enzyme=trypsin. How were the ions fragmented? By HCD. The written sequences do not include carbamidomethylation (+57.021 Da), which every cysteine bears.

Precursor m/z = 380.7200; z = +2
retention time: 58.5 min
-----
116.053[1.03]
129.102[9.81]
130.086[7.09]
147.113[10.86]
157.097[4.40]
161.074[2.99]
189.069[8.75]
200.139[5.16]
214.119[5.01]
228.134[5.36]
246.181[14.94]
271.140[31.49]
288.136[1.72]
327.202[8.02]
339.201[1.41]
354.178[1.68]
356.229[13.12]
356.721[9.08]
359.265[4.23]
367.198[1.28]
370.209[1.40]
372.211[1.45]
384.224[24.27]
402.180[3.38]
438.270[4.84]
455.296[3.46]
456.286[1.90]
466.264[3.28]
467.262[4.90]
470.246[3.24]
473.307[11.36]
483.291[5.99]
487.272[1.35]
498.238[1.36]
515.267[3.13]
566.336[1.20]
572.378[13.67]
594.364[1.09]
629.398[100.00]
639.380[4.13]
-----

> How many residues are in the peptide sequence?
Residues: 7.

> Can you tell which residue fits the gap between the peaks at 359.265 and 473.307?
The distance between the peaks is 114.042, which fits the residue mass of asparagine (N), 114.043.

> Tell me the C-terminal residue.
K = lysine.

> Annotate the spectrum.
147.113 [y1 +K] | 246.181 [y2 +V] | 359.265 [y3 +I] | 473.307 [y4 +N] | 572.378 [y5 +V] | 629.398 [y6 +G] | 189.069 [b2 +MG] | 288.136 [b3 +V] | 402.180 [b4 +N] | 515.267 [b5 +I] | 129.102 [y1-H2O] | 130.086 [y1-NH3] | 455.296 [y4-H2O] | 456.286 [y4-NH3] | 498.238 [b5-NH3] | 161.074 [a2] | 487.272 [a5] | 372.211 [precursor-NH3²⁺] | 157.097 [int GV] | 200.139 [int NI-CO] | 214.119 [int VN] | 228.134 [int NI] | 271.140 [int GVN] | 327.202 [int VNI] | 384.224 [int GVNI]

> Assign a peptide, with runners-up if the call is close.
MGVNIVK, 90%